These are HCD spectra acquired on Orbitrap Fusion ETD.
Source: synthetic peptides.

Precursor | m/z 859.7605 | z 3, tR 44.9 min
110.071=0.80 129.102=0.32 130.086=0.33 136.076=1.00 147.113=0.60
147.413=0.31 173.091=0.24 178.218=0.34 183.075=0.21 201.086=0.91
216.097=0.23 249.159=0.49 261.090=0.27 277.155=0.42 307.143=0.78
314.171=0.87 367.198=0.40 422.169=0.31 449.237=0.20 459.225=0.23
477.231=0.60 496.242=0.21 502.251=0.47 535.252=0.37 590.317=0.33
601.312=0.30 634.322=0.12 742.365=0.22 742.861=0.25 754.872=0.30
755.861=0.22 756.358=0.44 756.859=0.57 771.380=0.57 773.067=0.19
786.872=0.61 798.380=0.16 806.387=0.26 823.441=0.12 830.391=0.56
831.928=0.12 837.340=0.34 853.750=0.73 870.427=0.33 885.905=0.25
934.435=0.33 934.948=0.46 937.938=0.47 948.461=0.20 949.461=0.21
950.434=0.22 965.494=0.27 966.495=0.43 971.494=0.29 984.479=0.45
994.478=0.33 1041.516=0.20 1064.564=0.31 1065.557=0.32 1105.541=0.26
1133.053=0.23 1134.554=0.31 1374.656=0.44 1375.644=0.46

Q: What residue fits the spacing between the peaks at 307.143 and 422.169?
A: The gap comes to 115.026. The residue that fits is aspartate (D), residue mass 115.027.

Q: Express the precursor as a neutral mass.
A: 2576.260 Da, the result of (m/z minus 1.00728) times 3.

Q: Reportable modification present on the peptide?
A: Yes, this peptide carries oxidation on M13 and carbamidomethylation on C21.

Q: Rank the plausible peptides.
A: EAIYILSQSPDEM[Oxidation]LTVHVLDC[Carbamidomethyl]K
Confidence: high, 99%

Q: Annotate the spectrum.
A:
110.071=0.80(immonium H) 129.102=0.32(y1-18) 130.086=0.33(y1-17) 136.076=1.00(immonium Y) 147.113=0.60(y1)
147.413=0.31(none) 173.091=0.24(a2) 178.218=0.34(none) 183.075=0.21(b2-18) 201.086=0.91(b2)
216.097=0.23(int SQ) 249.159=0.49(int IY-28) 261.090=0.27(none) 277.155=0.42(int IY) 307.143=0.78(y2)
314.171=0.87(b3) 367.198=0.40(none) 422.169=0.31(y3) 449.237=0.20(a4) 459.225=0.23(b4-18)
477.231=0.60(b4) 496.242=0.21(none) 502.251=0.47(none) 535.252=0.37(y4) 590.317=0.33(b5)
601.312=0.30(none) 634.322=0.12(y5) 742.365=0.22(none) 742.861=0.25(none) 754.872=0.30(y13-64(2+))
755.861=0.22(none) 756.358=0.44(none) 756.859=0.57(none) 771.380=0.57(y6) 773.067=0.19(none)
786.872=0.61(y13(2+)) 798.380=0.16(y14-64(2+)) 806.387=0.26(none) 823.441=0.12(none) 830.391=0.56(y14(2+))
831.928=0.12(none) 837.340=0.34(none) 853.750=0.73(parent-18(3+)) 870.427=0.33(none) 885.905=0.25(y15-17(2+))
934.435=0.33(none) 934.948=0.46(none) 937.938=0.47(y16(2+)) 948.461=0.20(none) 949.461=0.21(none)
950.434=0.22(none) 965.494=0.27(none) 966.495=0.43(none) 971.494=0.29(y8) 984.479=0.45(none)
994.478=0.33(y17(2+)) 1041.516=0.20(none) 1064.564=0.31(none) 1065.557=0.32(none) 1105.541=0.26(none)
1133.053=0.23(none) 1134.554=0.31(none) 1374.656=0.44(none) 1375.644=0.46(none)
Apparently also in the isolation window: MEANSGRLASELNHVQEVLEGYK, charge 3, m/z 858.76; its peaks: 261.090 b2; 367.198 y3; 496.242 y4; 965.494 y8; 1064.564 y9